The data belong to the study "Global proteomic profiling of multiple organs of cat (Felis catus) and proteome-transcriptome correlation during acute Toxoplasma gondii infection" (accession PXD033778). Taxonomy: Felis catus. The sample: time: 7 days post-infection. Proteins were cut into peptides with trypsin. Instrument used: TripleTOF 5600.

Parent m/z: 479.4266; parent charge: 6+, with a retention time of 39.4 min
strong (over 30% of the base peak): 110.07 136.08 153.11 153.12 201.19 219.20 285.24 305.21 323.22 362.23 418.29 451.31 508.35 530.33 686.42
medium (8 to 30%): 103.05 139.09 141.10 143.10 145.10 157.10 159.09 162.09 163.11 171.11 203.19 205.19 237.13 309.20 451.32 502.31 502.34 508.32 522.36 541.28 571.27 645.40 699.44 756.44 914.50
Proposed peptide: [iTRAQ8plex]-GPAVGIDLGTTYSC[Carbamidomethyl]VGVFQHGK[iTRAQ8plex], probable, 90%
Mods: an iTRAQ 8-plex tag on the N-terminus, carbamidomethylation on C14 and an iTRAQ 8-plex tag on K22
Chemical formula: C114[13C]14H203N33[15N]2O37S
Calculated monoisotopic mass: 2870.5210 Da
Mass error: -1.8 ppm
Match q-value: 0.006
Protein match: Heat shock protein family A (Hsp70) member 8 (HSPA8, A0ABI7YYV4)
Precursor neutral mass: 2870.516 Da
Order taken from the database: P2-A3, V4-G5, I6-Q19
Peak identities: 110.07 = imm H | 362.23 = b1+ | 136.08 = imm Y | 530.33 = b3+ | 686.42 = b5+ | 508.35 = y2+ | 502.34 = a3+ | 451.32 = y1+ | 645.40 = y3+ | 756.44 = y4-NH3+